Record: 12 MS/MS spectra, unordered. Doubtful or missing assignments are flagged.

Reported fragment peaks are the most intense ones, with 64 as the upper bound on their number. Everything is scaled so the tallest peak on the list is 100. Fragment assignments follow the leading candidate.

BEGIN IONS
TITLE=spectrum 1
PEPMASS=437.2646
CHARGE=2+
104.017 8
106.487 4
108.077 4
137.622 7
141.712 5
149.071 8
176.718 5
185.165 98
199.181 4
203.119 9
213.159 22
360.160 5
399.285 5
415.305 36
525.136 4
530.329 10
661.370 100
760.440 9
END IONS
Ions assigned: 185.17: a(2), 213.16: b(2), 360.16: int. MDL, 415.31: y(3), 530.33: y(4), 661.37: y(5), 760.44: y(6)
First choice: LVMDLIR[+14.0157]
Conf.: uncertain, 60%
Not ruled out: LVMD[+14.0157]LIR, outside chance, 30%
From protein: Large ribosomal subunit protein uL22 (rplV, P42060)
Organism: Bacillus subtilis

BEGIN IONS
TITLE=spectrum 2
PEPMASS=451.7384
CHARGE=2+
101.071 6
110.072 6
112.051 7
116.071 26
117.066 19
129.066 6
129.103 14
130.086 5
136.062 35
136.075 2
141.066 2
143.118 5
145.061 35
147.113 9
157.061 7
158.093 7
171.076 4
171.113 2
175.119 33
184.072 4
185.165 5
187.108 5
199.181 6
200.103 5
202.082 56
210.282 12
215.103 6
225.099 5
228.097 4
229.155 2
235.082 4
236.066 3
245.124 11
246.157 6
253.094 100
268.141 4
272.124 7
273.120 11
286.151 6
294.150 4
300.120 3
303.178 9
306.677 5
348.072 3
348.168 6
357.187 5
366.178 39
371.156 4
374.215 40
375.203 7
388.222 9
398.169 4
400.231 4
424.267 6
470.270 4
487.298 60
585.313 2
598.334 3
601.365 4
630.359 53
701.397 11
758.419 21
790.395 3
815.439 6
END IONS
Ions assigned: 101.07: imm. Q, 117.07: a(2), 129.07: int. GA, 145.06: b(2), 158.09: y(1)-NH3, 175.12: y(1), 184.07: b(3)-H2O, 187.11: int. AE[+14.0157]-CO, 200.10: int. AQ, 202.08: b(3), 215.10: int. AE[+14.0157], 245.12: a(4), 272.12: int. GAE[+14.0157], 273.12: b(4), 286.15: y(2)-NH3, 303.18: y(2), 306.68: y(5)-H2O^2, 357.19: y(3)-NH3, 374.22: y(3), 398.17: b(5)-H2O, 470.27: y(4)-NH3, 487.30: y(4), 630.36: y(5), 701.40: y(6), 758.42: y(7), 815.44: y(8)
First choice: SGGAE[+14.0157]LAQR
Conf.: probable, 90%
From protein: Vegetative protein 296 (sufC, P80866)
Organism: Bacillus subtilis

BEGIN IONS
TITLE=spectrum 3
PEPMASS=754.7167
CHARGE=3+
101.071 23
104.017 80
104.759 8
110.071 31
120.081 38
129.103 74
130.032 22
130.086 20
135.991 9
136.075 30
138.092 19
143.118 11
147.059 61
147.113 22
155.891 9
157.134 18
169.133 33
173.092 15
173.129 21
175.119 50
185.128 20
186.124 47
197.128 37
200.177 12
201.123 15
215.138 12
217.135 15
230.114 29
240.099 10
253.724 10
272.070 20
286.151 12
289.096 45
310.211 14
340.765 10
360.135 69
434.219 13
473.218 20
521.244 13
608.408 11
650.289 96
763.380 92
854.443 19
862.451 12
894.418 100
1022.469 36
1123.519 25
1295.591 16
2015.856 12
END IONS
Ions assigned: none
First choice: no peptide assigned

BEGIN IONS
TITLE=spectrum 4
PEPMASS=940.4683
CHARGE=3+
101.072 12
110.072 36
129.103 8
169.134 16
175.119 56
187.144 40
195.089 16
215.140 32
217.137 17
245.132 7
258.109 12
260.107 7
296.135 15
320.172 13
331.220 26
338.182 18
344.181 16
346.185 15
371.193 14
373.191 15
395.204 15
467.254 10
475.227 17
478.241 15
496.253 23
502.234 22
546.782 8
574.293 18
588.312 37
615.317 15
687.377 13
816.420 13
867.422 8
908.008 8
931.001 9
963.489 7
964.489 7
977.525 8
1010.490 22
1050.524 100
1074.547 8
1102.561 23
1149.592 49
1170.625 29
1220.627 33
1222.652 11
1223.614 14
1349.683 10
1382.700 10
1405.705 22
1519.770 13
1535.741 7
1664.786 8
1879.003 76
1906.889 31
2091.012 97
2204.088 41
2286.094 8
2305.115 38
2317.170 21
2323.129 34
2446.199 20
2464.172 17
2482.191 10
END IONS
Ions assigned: 101.07: imm. Q, 110.07: imm. H, 175.12: y(1), 217.14: a(2), 245.13: b(2), 371.19: int. QEL, 373.19: b(3), 502.23: b(4), 588.31: y(5), 615.32: b(5), 1010.49: y(17)^2, 1102.56: y(19)^2, 1223.61: y(21)^2, 1382.70: y(12), 1519.77: y(13), 1906.89: y(16), 2091.01: y(18), 2204.09: y(19), 2317.17: y(20), 2446.20: y(21)
First choice: LMQELIAIEEEHPDLRTPDSPTQR selected as M+1
Conf.: probable, 90%
From protein: DNA ligase (ligA, O31498)
Organism: Bacillus subtilis

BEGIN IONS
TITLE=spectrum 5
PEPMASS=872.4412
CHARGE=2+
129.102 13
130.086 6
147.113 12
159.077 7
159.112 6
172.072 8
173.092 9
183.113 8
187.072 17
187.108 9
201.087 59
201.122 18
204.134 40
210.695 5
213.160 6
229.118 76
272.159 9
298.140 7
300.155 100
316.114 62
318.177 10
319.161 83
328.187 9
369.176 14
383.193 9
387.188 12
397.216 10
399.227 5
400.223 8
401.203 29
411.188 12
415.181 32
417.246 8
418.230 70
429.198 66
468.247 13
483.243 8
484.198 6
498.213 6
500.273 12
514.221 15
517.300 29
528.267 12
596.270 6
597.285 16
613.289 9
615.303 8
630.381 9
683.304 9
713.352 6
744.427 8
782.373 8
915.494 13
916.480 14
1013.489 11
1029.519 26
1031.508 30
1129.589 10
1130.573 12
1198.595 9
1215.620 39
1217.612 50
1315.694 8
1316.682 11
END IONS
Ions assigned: 129.10: y(1)-H2O, 130.09: y(1)-NH3, 147.11: y(1), 159.08: int. DA-CO, 172.07: int. GN, 173.09: int. AE-CO, 187.07: int. DA, 187.11: y(2)-NH3, 201.09: int. AE, 201.12: a(2), 204.13: y(2), 213.16: int. LV, 229.12: b(2), 272.16: a(3), 300.16: b(3), 316.11: int. DAE, 319.16: y(3), 387.19: int. AEVS, 401.20: y(4)-NH3, 411.19: b(4)-H2O, 415.18: int. DAEV, 418.23: y(4), 429.20: b(4), 500.27: y(5)-NH3, 517.30: y(5), 528.27: b(5), 597.29: b(6)-H2O, 615.30: b(6), 630.38: y(6), 744.43: y(7), 915.49: y(9), 1013.49: y(10)-NH3, 1129.59: y(11), 1198.60: y(12)-H2O, 1315.69: y(13)
First choice: LDAEVSVDGNNLVVN[+0.9840]GK
Conf.: secure, 99%
From protein: Glyceraldehyde-3-phosphate dehydrogenase 1 (gapA, P09124)
Organism: Bacillus subtilis

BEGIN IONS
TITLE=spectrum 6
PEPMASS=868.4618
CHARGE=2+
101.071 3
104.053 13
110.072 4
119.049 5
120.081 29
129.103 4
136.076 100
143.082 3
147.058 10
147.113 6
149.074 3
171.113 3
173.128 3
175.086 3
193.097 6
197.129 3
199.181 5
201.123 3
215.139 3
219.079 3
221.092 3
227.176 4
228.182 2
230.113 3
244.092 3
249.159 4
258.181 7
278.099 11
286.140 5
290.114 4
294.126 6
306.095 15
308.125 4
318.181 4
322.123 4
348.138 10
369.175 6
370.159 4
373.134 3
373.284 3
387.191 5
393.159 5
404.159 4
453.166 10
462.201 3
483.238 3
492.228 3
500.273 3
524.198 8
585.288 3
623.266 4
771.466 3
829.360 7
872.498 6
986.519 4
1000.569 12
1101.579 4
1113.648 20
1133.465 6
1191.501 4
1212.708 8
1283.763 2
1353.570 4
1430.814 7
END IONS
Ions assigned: none
First choice: none found

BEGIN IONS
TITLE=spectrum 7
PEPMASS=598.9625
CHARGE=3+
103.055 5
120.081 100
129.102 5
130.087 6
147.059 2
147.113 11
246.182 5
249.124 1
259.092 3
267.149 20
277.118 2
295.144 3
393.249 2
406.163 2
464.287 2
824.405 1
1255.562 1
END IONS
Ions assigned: 120.08: imm. F, 129.10: y(1)-H2O, 130.09: y(1)-NH3, 147.11: y(1), 246.18: y(2), 249.12: int. FE-CO, 259.09: int. EE, 267.15: a(2), 277.12: int. FE, 295.14: b(2), 393.25: y(3), 406.16: int. FEE, 464.29: y(4), 824.41: y(13)^2
First choice: FFEEIC[+71.0371]LLDQAFVK plus a sodium ion in place of a proton (+21.982 Da), site not determined
Conf.: uncertain, 40%

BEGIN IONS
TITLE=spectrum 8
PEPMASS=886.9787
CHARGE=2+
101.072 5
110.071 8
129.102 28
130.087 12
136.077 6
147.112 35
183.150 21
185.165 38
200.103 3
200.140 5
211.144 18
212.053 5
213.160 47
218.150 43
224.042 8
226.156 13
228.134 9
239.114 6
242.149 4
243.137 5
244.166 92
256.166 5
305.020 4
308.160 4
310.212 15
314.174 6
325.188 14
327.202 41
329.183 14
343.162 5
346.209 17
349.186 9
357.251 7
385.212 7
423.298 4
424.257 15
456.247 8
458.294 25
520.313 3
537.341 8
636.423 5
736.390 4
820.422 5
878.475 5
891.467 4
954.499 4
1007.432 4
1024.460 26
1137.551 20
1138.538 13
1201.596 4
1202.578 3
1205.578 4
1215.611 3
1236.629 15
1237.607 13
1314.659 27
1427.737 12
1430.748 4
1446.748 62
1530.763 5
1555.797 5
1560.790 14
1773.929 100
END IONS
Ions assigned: 101.07: imm. Q, 129.10: y(1)-H2O, 130.09: y(1)-NH3, 147.11: y(1), 183.15: int. PI-CO, 185.17: a(2), 200.10: int. QA, 200.14: y(2)-H2O, 211.14: int. PI, 213.16: b(2), 218.15: y(2), 228.13: int. LN, 242.15: int. IQ, 310.21: int. PIV, 325.19: int. LNP, 327.20: b(3), 329.18: y(3)-NH3, 346.21: y(3), 423.30: int. PIVI, 424.26: b(4), 520.31: b(5)-NH3, 537.34: b(5), 878.48: p-NH3^2, 1007.43: y(9)-NH3, 1024.46: y(9), 1137.55: y(10), 1236.63: y(11), 1314.66: b(12), 1427.74: b(13), 1446.75: y(13), 1555.80: b(14), 1560.79: y(14)
First choice: VLNPIVIGNENEIQAK, carrying a sodium ion in place of a proton (+21.982 Da) at an undetermined site
Conf.: probable, 90%
From protein: Phosphate acetyltransferase (pta, P39646)
Organism: Bacillus subtilis

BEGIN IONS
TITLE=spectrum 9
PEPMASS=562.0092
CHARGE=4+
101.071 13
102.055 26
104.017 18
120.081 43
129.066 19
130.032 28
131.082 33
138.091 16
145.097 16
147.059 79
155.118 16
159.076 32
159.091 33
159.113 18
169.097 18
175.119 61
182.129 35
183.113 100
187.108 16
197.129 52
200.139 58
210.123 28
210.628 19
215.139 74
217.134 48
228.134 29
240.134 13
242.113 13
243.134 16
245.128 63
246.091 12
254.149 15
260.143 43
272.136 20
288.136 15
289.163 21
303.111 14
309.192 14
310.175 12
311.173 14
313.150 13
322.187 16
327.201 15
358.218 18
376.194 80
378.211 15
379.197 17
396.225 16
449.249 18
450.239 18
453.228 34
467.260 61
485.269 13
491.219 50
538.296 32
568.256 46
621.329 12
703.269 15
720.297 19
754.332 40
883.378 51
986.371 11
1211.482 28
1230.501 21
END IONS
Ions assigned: 101.07: a(1), 120.08: imm. F, 175.12: y(1), 200.14: a(2), 210.12: b(2)-H2O, 228.13: b(2), 272.14: y(2)-NH3, 289.16: y(2), 309.19: b(3)-H2O, 310.18: b(3)-NH3, 327.20: b(3), 376.19: y(3), 396.23: b(4)-H2O, 467.26: b(5)-H2O, 485.27: b(5), 491.22: y(4), 538.30: b(6)-H2O, 703.27: y(6)-NH3, 720.30: y(6), 986.37: y(8), 1230.50: y(10)
First choice: QVVSAATAC[+71.0371]IPFLENDDSNR and an aluminium ion in place of three protons (+23.958 Da), position not fixed by the fragments
Conf.: uncertain, 40%

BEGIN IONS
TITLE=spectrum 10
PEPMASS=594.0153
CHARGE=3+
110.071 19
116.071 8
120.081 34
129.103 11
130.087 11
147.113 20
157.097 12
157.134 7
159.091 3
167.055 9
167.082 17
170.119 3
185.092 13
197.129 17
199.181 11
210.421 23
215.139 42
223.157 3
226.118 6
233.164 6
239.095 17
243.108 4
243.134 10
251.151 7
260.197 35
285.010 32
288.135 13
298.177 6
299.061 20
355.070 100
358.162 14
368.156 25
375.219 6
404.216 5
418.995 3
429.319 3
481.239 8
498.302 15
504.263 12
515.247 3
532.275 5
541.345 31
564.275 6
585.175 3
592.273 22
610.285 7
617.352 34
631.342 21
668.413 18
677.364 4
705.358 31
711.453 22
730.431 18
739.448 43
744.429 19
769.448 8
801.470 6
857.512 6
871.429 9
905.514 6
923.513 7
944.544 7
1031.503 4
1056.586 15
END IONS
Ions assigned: 129.10: y(1)-H2O, 130.09: y(1)-NH3, 147.11: y(1), 404.22: y(3), 498.30: b(4), 515.25: y(4)-NH3, 532.28: y(4), 631.34: y(5), 668.41: b(6), 711.45: a(7), 739.45: b(7), 744.43: y(6), 857.51: y(7), 905.51: b(9)-H2O, 944.54: y(8)
First choice: RLLDLGAPSIIVQNE[+14.0157]K
Conf.: probable, 90%
From protein: DNA-directed RNA polymerase subunit beta' (rpoC, P37871)
Organism: Bacillus subtilis

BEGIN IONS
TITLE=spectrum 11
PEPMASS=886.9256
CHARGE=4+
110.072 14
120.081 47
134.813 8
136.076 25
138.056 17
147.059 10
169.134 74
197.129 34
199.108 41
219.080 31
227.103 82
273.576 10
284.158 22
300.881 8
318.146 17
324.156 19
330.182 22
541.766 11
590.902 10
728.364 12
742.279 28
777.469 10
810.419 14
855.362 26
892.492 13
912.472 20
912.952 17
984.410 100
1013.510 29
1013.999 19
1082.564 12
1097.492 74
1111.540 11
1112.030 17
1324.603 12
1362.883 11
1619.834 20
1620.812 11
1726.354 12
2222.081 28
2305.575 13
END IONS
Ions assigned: 110.07: imm. H, 120.08: imm. F, 169.13: int. PV-CO, 197.13: int. PV, 199.11: int. PE-CO, 227.10: int. PE, 324.16: int. PEP, 742.28: b(6), 777.47: y(6), 810.42: y(14)^2, 855.36: b(7), 892.49: y(7), 912.47: y(16)^2, 984.41: b(8), 1013.51: y(18)^2, 1097.49: b(9), 1111.54: y(20)^2, 1619.83: y(14), 2222.08: y(20)
First choice: EHTAC[+71.0371]EIELPEPVSN[+0.9840]GFPDVDTSIDFDVLRK
Conf.: uncertain, 40%

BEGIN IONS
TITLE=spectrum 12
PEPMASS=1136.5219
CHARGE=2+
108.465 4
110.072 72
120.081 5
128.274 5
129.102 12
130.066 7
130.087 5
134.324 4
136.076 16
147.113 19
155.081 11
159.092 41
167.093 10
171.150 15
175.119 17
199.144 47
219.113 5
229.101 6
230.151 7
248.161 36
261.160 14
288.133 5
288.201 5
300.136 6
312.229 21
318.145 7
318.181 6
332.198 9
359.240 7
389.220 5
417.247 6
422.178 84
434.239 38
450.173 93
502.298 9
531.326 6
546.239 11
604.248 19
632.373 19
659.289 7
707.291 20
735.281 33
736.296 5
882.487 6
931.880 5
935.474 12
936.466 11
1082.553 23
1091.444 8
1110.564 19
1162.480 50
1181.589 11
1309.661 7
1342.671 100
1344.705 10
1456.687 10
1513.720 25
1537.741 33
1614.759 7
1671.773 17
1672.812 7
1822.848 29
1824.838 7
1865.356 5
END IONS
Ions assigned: 110.07: imm. H, 129.10: y(1)-H2O, 130.09: y(1)-NH3, 136.08: imm. Y, 147.11: y(1), 155.08: int. PG, 159.09: imm. W, 229.10: int. MP, 230.15: y(2)-H2O, 248.16: y(2), 288.13: int. WT, 300.14: int. APM, 422.18: a(5), 434.24: y(3), 450.17: b(5), 604.25: b(7), 707.29: a(8), 735.28: b(8), 1091.44: b(12), 1110.56: y(9), 1162.48: b(13), 1181.59: y(10), 1309.66: y(12), 1537.74: y(14), 1822.85: y(17)
First choice: AN[-17.0265]SGHPGMPMGAAPMAYTLWTK
Conf.: outside chance, 35%

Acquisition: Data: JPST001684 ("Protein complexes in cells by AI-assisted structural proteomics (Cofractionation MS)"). Species sampled: Bacillus subtilis subsp. subtilis str. 168. The protease used was trypsin. The mass spectrometer was Q Exactive.